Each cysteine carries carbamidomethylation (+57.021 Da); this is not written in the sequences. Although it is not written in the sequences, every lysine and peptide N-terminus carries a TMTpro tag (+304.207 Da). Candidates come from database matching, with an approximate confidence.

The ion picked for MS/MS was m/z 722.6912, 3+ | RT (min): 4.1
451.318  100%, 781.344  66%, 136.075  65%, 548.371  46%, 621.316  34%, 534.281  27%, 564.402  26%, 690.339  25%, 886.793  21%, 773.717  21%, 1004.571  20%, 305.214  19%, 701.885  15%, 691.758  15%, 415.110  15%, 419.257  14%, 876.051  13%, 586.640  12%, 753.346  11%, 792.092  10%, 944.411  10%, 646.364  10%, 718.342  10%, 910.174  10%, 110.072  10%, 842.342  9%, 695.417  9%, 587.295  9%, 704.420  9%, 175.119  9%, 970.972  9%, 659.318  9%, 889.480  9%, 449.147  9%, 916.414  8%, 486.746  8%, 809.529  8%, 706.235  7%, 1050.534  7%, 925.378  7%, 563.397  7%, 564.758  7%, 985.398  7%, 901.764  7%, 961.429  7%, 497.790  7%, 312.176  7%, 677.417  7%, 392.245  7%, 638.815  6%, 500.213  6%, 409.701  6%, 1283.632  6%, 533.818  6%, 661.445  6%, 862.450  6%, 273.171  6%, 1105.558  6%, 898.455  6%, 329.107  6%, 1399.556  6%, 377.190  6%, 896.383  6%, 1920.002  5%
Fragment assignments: 136.075 imm(Y) | 305.214 intact tag | 419.257 b1 | 451.318 y1 | 534.281 b2 | 564.402 y2 | 621.316 b3 | 753.346 a4 | 781.344 b4 | 916.414 a5 | 944.411 b5
Call: NDSCYQNDDSVLK [very high, 99%]
Modifications: only the fixed ones
Bonds covered: 7 of 12
From protein: Importin-5 (IPO5, O00410)
Protein positions: 226-238
Protein's organism: Homo sapiens
Measured neutral mass: 2165.052 Da
Cleavage: one end was not made by the enzyme

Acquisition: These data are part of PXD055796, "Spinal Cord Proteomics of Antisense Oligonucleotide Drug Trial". The specimen is from Homo sapiens. Recorded for this sample: run type: fraction series; material: spinal cord tissue; extract: high-pH reversed-phase peptide fraction; fraction: 49. The proteins underwent trypsin digestion. Mass spectrometer: Orbitrap Astral. Fragmentation method: HCD.